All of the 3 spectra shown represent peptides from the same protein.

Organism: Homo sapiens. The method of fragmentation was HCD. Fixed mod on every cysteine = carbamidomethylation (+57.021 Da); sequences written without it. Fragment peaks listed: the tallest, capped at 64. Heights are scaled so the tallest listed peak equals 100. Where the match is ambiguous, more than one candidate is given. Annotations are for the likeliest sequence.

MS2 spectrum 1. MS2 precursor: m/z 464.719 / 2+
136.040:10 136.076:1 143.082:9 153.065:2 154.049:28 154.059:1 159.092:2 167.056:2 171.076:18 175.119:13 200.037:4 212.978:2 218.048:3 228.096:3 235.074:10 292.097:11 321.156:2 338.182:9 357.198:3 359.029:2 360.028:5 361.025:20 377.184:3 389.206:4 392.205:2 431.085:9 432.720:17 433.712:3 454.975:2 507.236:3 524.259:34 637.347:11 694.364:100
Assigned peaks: [(175.119, "y1"), (338.182, "y2"), (524.259, "y3"), (637.347, "y4"), (694.364, "y5"), (235.074, "b2"), (292.097, "b3"), (321.156, "y2-NH3"), (507.236, "y3-NH3"), (171.076, "b2-CH4SO"), (228.096, "b3-CH4SO"), (432.720, "precursor-CH4SO++"), (136.076, "immonium Y"), (159.092, "immonium W")]
Likeliest peptide: SM[+15.9949]GIWYR
Assignment confidence: 0.99

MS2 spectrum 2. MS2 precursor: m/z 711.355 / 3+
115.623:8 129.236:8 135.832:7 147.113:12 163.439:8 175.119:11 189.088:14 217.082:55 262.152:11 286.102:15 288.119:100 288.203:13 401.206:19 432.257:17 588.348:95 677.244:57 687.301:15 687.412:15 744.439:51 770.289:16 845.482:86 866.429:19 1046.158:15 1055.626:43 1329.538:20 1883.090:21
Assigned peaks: [(175.119, "y1"), (262.152, "y2"), (432.257, "y4"), (588.348, "y6"), (687.412, "y7"), (744.439, "y8"), (845.482, "y9"), (1055.626, "y11"), (866.429, "y17++"), (217.082, "b2"), (288.119, "b3"), (401.206, "b4"), (189.088, "a2"), (677.244, "internal PETSM[+15.9949]D")]
Likeliest peptide: SEALPETSM[+15.9949]DPITGVGVVASR
Assignment confidence: 0.99

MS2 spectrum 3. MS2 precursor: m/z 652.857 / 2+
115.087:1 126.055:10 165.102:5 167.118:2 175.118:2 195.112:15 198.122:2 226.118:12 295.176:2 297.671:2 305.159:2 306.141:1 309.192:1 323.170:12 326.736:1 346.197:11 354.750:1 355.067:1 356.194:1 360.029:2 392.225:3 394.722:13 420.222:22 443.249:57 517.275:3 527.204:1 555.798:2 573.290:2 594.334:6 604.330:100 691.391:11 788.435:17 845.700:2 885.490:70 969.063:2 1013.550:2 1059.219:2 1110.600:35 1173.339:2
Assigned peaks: [(175.118, "y1"), (594.334, "y5"), (691.391, "y6"), (346.197, "y6++"), (788.435, "y7"), (394.722, "y7++"), (885.490, "y8"), (443.249, "y8++"), (1013.550, "y9"), (1110.600, "y10"), (555.798, "y10++"), (604.330, "y11++"), (195.112, "b2"), (420.222, "b4"), (517.275, "b5"), (167.118, "a2"), (392.225, "a4"), (198.122, "internal PQ-CO"), (226.118, "internal PQ"), (323.170, "internal PPQ")]
Likeliest peptide: PPPQPPPPPPQR
Assignment confidence: 0.99

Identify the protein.
Multivesicular body subunit 12B (MVB12B, Q9H7P6).

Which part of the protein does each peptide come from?
PPPQPPPPPPQR (14-25), SEALPETSMDPITGVGVVASR (39-59), SMGIWYR (184-190).

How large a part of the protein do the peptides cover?
40 of 319 residues covered (13%).